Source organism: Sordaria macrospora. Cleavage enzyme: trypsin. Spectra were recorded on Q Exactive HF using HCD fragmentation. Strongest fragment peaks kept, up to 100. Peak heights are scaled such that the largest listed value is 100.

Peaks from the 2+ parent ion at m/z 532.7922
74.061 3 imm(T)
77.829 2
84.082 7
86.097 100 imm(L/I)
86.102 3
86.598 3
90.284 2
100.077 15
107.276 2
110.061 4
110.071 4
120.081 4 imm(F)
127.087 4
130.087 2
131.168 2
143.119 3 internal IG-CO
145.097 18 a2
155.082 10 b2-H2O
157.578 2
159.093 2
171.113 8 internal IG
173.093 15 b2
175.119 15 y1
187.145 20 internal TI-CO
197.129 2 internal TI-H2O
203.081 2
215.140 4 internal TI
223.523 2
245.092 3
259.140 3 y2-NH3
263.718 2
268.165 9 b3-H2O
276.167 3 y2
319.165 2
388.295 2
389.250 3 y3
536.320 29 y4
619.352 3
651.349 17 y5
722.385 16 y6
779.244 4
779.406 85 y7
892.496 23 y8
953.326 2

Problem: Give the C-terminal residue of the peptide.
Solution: R, arginine.

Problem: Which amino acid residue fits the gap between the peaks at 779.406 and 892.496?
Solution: The residue matching the gap of 113.090 is leucine or isoleucine (L/I), residue mass 113.084.

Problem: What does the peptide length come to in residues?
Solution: 10 amino acid residues.

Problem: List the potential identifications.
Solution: ATIGADFLTR (confidence 0.99)

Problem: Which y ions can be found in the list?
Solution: y1, y2, y3, y4, y5, y6, y7 and y8.

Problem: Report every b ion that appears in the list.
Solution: b2.